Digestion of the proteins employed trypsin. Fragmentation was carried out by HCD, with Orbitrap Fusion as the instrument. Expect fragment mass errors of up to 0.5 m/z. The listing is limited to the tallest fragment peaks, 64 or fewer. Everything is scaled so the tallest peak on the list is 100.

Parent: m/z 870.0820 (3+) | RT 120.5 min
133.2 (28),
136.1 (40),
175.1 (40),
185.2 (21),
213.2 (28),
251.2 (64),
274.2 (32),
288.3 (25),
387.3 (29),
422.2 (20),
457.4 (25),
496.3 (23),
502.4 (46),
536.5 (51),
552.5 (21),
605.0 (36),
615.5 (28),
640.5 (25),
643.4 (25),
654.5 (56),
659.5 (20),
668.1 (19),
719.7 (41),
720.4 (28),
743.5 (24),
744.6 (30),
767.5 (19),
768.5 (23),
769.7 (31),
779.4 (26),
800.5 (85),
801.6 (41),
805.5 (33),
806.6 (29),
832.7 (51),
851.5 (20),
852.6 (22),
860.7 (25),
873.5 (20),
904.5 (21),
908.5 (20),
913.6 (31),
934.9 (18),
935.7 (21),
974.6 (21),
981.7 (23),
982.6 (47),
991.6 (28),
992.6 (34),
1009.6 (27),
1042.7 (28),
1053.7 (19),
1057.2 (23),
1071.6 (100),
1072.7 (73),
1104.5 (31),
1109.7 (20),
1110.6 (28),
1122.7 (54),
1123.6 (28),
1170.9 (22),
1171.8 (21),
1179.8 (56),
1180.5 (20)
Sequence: LHNMEDLFGEVMVPTEEVVEIR with a sodium ion in place of a proton (+21.982 Da) (unlocalised)
Certainty: 0.90
Peak annotations: 175.1 -> y1, 288.3 -> y2, 615.5 -> y5, 744.6 -> y6, 873.5 -> y7, 974.6 -> y8, 1071.6 -> y9, 536.5 -> y9^2, 934.9 -> y16^2, 992.6 -> y17^2, 1057.2 -> y18^2, 1122.7 -> y19^2, 1179.8 -> y20^2, 832.7 -> y21^3, 251.2 -> b2, 496.3 -> b4, 605.0 -> b10^2, 654.5 -> b11^2, 719.7 -> b12^2, 769.7 -> b13^2, 767.5 -> y13-18^2, 1072.7 -> y9 M+1